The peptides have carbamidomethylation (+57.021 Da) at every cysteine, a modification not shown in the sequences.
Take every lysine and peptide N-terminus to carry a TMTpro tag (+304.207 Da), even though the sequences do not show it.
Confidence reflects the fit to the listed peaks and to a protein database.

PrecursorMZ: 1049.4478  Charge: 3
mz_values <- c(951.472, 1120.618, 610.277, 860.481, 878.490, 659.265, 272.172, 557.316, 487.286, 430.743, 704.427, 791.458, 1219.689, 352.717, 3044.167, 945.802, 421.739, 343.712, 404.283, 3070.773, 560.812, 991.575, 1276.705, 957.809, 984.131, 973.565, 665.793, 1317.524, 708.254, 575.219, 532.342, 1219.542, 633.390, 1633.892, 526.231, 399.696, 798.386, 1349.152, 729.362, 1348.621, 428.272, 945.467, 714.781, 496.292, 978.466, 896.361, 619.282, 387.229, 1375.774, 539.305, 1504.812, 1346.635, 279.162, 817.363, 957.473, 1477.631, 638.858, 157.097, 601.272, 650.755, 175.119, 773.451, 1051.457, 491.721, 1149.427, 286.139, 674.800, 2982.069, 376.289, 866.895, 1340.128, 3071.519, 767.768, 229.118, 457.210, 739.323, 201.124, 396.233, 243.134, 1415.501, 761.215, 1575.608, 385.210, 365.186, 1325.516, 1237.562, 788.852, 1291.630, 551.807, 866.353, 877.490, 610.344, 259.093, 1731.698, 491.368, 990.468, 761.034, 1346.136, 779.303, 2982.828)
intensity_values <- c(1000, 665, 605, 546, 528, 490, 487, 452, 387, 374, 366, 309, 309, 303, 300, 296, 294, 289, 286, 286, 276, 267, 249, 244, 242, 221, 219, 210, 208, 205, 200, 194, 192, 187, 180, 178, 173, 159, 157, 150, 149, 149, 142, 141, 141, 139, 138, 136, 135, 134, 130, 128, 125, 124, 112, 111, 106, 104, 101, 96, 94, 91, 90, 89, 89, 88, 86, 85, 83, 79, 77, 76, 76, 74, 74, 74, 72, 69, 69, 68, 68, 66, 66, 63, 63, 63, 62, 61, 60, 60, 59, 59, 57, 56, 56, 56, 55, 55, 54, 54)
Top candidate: VQTASSIEVGVEEPAS[+79.9663]S[+79.9663]DS[+79.9663]GDERPR
Confidence: 0.95
Formula: C113[13C]7H200N33[15N]2O57P3 | Precursor error: +0.0 ppm | Intensity explained: 42% | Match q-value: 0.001 | Taxon: Mus musculus | Stretches of unproven order: E13-D18, G20-D21
Fragment matches:
int. VG 157.097
y1 175.119
int. SI 201.124
int. EV 229.118
int. IE 243.134
int. EE 259.093
y2 272.172
y4++ 279.162
int. EVG 286.139
y6++ 365.186
a1 376.289
int. EVGV 385.210
y7-H3PO4++ 399.696
b1 404.283
y3 428.272
y8-H3PO4++ 457.210
b2 532.342
y4-H2O 539.305
y4 557.316
b3 633.390
b4 704.427
y12-H3PO4++ 708.254
y6 729.362
b5-H2O 773.451
b5 791.458
y7-H3PO4 798.386
b6-H2O 860.481
b6 878.490
y7 896.361
b7-H2O 973.565
b7 991.575
b8 1120.618
b9 1219.689
b10 1276.705
b11 1375.774
y12-H3PO4 1415.501
b12 1504.812

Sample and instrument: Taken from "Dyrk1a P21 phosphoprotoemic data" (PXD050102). Taxonomy: Mus musculus. Sample details: material: whole brain; time: postnatal day 21; extract: phosphopeptide immunoaffinity enrichment. The protease used was trypsin. MS/MS on Orbitrap Fusion, fragmentation by HCD.